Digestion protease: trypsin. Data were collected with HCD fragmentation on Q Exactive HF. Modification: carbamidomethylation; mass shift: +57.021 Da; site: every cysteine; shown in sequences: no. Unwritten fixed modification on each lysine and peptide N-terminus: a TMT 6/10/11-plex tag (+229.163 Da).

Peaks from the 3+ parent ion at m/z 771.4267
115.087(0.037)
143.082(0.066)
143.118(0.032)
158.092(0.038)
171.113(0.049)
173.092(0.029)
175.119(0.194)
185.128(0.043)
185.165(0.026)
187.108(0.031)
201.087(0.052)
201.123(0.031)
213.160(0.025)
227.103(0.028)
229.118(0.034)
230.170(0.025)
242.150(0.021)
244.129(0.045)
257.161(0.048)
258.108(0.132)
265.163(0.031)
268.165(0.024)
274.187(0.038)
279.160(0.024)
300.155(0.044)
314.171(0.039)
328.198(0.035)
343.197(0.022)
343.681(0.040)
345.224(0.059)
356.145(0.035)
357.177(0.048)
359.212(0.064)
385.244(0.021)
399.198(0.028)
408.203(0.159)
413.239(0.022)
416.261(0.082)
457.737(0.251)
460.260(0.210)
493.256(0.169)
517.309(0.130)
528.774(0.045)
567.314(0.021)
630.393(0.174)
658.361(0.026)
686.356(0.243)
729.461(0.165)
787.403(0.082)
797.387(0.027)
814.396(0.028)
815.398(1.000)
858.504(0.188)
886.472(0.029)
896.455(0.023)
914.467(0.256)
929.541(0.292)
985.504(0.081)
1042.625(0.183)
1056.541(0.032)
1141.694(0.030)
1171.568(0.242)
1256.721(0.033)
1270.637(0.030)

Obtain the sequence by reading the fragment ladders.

Neutral mass 2311.258 Da (precursor m/z 771.4267, 3+).

In the y series, reading runs from the C-terminus and begins at water plus a proton (19.018):
y1 175.119: +156.101 = R
y2 274.187: +99.068 = V
y3 345.224: +71.037 = A
y4 416.261: +71.037 = A
y5 517.309: +101.048 = T
y6 630.393: +113.084 = L/I
y7 729.461: +99.068 = V
y8 858.504: +129.043 = E
y9 929.541: +71.037 = A
y10 1042.625: +113.084 = L/I
y11 1141.694: +99.069 = V
y12 1256.721: +115.027 = D
Step from the final y ion to the whole peptide (MH+): 1055.54 = unidentified residues

b ladder, read from the N-terminal end, beginning with a proton (1.007):
b1 359.212: +358.205 = E with the terminal +229.16
b2 460.260: +101.048 = T
b4 686.356: +226.096 = a gap that could be E + P
b5 815.398: +129.042 = E
b6 914.467: +99.069 = V
b7 985.504: +71.037 = A
b8 1056.541: +71.037 = A
b9 1171.568: +115.027 = D
b10 1270.637: +99.069 = V

Result: ET[gap 226.096]EVAADVLAEVLTAAVR, incomplete where a mass is shown. Mass does not tell L from I, so L stands for either.

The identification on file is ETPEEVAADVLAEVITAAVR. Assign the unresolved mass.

226.096 = PE (calculated 226.095)
The peptide's calculated mass is 2311.247 Da.

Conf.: 99%
Peak annotations: y1 (175.119), y2 (274.187), y3 (345.224), y4 (416.261), y5 (517.309), y6 (630.393), y7 (729.461), y8 (858.504), y9 (929.541), y10 (1042.625), y11 (1141.694), y12 (1256.721), b1 (359.212), b2 (460.260), b4 (686.356), b5 (815.398), b6 (914.467), b7 (985.504), b8 (1056.541), b9 (1171.568), b10 (1270.637), y1-NH3 (158.092), y2-NH3 (257.161), y3-NH3 (328.198), b5-H2O (797.387), b6-H2O (896.455), a4 (658.361), a5 (787.403), a6 (886.472), AA-CO internal (115.087), AA internal (143.082), VA-CO internal (143.118), VA internal (171.113), TA internal (173.092), LA internal (185.128), VL-CO internal (185.165), AE internal (201.087), EV-CO internal (201.123), VL internal (213.160), PE internal (227.103), EV internal (229.118), VAA internal (242.150), TAA internal (244.129), AAD internal (258.108), EVA internal (300.155), LAE internal (314.171), TAAV internal (343.197), PEE internal (356.145), VAAD internal (357.177), VITA internal (385.244), VLAE internal (413.239), whole tag (230.170)